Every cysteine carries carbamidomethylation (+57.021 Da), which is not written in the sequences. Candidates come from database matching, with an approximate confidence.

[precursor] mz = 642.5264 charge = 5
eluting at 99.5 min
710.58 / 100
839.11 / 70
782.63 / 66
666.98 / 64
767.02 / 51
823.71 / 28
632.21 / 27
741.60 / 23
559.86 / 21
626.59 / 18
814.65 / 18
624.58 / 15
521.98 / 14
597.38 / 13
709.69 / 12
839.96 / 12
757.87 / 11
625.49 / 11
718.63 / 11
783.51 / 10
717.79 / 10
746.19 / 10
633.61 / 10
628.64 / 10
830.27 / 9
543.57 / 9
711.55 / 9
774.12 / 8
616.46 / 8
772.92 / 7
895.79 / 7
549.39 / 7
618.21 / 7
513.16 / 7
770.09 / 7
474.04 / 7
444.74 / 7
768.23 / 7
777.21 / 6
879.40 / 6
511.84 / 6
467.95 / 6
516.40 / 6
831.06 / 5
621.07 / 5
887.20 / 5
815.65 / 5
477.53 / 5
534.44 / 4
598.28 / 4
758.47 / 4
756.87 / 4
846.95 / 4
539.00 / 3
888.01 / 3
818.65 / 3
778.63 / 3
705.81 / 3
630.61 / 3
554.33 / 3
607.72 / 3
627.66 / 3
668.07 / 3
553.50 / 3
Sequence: NNGGGHLNHSLFWELLSPNSEEK(+8.01)GTVVEK(+8.01) (prob. 90%)
Elemental formula: C128[13C]12H214N36[15N]4O46
Calculated mass: 3207.5920 Da
Precursor mass error: +1.1 ppm
Explained intensity: 53%
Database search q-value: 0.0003
Source protein: Superoxide dismutase [Mn/Fe] 1 (sodA, P0A0J1)
Species: Staphylococcus aureus
Observed mass: 3207.596 Da
Order not fixed by the main ion series: N1-W13, P18-K29
Fragment matches:
b15+++: 559.86
b17+++: 626.59
b7-H2O+: 632.21
y12++: 666.98
y13++: 710.58
b13++: 717.79
y14++: 767.02
b14++: 782.63
y15++: 823.71
b15++: 839.11

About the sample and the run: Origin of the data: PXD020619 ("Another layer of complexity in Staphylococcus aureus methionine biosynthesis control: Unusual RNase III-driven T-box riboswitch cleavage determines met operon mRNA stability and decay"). The biological source of the sample is Staphylococcus aureus subsp. aureus str. Newman. Proteins were cut into peptides with trypsin. The spectra were recorded with CID fragmentation. MS2 resolution: low (0.5 m/z tolerance).